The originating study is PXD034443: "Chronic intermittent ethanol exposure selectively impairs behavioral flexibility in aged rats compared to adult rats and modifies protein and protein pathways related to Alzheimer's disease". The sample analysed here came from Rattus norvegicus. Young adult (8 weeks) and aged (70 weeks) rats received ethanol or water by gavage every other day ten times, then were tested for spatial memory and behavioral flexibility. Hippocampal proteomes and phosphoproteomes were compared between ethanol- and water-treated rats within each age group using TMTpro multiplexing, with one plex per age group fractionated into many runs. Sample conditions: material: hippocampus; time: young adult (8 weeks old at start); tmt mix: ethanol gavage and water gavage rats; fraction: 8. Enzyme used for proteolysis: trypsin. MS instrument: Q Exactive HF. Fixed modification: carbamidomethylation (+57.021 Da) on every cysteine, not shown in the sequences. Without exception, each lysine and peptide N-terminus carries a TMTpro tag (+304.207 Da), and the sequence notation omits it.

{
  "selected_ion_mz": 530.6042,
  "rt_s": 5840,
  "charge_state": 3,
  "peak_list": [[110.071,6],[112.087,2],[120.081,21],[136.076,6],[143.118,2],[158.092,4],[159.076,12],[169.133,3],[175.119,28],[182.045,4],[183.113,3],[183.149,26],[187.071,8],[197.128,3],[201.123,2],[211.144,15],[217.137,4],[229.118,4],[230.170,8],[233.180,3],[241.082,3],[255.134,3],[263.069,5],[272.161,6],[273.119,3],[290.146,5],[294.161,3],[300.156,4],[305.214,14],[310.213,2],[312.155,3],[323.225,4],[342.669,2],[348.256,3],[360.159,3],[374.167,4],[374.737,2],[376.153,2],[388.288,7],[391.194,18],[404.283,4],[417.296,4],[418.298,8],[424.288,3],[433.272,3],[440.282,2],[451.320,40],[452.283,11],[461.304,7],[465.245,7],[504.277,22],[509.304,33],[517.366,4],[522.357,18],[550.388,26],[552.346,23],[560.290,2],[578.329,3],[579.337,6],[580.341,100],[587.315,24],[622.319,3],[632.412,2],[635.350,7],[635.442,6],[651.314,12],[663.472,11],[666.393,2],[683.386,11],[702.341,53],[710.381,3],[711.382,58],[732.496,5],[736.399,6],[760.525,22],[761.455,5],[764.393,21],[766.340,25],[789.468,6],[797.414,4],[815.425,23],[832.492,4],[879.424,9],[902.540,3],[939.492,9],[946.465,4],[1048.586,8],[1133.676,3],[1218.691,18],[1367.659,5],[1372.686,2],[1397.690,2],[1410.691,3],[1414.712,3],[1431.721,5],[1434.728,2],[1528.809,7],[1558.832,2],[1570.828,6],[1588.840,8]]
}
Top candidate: FGAMLDM(ox)LTDR - 0.99
Formula: C62[13C]7H113N15[15N]2O21S2; Error: -0.4 ppm; Cleavages seen: 10 of 10; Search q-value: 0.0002; Source protein: CDP-diacylglycerol--inositol 3-phosphatidyltransferase (Cdipt, P70500); Position in protein: 63-73; Order not fixed by the main ion series: none
Marked peaks:
ion	m/z
b3+	580.34
b4+	711.38
y6-CH4SO+	702.34
b2+	509.30
y1+	175.12
y6+	766.34
y5-CH4SO+	587.32
a3+	552.35
y7-CH4SO+	815.43
y4+	504.28
imm. F	120.08
y3+	391.19
whole tag	305.21
y5+	651.31
b1+	452.28
a4+	683.39
b6+	939.49
y7+	879.42
y2+	290.15
y1-NH3+	158.09
y3-NH3+	374.17
y8-CH4SO+	946.47
a1+	424.29
MLD internal	360.16
y2-NH3+	273.12
imm. R-NH3	112.09
LDM(ox) internal	376.15